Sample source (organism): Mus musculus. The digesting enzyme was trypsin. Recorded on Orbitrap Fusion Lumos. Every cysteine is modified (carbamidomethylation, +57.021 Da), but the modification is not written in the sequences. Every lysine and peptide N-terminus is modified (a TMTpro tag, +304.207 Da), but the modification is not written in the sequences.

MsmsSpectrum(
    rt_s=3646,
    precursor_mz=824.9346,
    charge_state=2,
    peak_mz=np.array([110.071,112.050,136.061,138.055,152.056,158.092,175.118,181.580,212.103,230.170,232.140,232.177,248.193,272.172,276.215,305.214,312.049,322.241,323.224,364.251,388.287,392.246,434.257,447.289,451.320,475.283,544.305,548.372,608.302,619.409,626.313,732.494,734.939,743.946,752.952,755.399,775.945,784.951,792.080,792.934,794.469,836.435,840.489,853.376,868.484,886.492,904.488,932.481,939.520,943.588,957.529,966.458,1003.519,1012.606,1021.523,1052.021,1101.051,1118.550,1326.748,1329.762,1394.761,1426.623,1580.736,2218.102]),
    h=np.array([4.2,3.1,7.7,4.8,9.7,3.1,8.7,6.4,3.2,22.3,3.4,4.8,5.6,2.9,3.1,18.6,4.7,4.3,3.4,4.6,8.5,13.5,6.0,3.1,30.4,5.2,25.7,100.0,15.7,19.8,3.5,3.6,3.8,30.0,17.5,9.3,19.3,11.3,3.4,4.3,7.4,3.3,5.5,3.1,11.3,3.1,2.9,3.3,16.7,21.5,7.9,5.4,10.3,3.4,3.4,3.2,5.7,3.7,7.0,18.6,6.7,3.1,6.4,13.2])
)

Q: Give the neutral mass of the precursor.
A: 1647.855 Da, obtained as 2 × (m/z − 1.00728).

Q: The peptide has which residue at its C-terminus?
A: K, lysine.

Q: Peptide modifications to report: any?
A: Yes - oxidation on M2 and phosphorylation on S3.

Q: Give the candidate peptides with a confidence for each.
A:
1) SM(ox)S(ph)PNLAPK [99%]

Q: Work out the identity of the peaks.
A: y2 (548.372), y1 (451.320), y6 (943.588), y3 (619.409), p-H3PO4²⁺ (775.945), tag ion (305.214), b3-H3PO4 (608.302), b1 (392.246), b7-H3PO4 (1003.519), b6-CH4SO (966.458), b2-CH4SO (475.283), a1 (364.251), p-CH4SO²⁺ (792.934), y4 (732.494), y7-H3PO4 (1012.606), b6-H3PO4 (932.481), b5-CH4SO (853.376)

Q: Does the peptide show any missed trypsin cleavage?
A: No.

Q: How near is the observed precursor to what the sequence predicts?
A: Compared with the calculated m/z (824.9349), the error amounts to -0.4 ppm.